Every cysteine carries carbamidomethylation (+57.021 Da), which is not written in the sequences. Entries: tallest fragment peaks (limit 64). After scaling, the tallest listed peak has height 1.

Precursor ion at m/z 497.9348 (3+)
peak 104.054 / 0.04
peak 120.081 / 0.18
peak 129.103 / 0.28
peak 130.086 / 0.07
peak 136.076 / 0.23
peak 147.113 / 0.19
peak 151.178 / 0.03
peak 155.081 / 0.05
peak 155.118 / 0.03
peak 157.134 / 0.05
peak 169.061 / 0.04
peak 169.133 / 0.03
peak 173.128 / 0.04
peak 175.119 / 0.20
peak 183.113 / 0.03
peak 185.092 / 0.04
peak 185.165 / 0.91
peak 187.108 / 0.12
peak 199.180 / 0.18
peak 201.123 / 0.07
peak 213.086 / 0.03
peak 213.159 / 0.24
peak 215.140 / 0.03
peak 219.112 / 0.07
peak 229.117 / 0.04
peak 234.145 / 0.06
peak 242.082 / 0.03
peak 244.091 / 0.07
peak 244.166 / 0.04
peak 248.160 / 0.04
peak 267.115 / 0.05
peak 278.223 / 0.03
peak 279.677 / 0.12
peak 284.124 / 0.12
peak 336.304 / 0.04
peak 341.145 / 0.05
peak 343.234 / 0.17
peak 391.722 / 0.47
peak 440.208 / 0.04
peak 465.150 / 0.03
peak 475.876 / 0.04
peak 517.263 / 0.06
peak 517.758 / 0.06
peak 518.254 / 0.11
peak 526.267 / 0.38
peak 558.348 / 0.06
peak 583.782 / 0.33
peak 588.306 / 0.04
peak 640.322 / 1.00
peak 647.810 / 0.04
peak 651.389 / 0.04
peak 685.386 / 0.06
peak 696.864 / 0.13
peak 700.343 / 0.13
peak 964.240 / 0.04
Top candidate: VIIDQYSDINRR
ID confidence: 0.99
PTMs: none
Elemental formula: C64H106N20O21
Backbone bonds with an ion: 6 of 11
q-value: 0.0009
Protein match: Dystrophin (TRIADDRAFT_30356, B3S724)
Position in protein: 350-361
Matched peaks: imm Y at 136.08, y1 at 175.12, a2 at 185.17, internal-ID-CO at 201.12, b2 at 213.16, internal-ID at 229.12, internal-DQ at 244.09, y4^2 at 279.68, y8-H2O^2 at 517.26, y8-NH3^2 at 517.76, y8^2 at 526.27, y4 at 558.35, y9^2 at 583.78, y10^2 at 640.32, y11^2 at 696.86

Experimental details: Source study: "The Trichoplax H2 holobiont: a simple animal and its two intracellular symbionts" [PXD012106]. The specimen is from Trichoplax sp. H2. Experimental condition: material: whole animals. Proteins were cut into peptides with trypsin. Instrument: Q Exactive, HCD.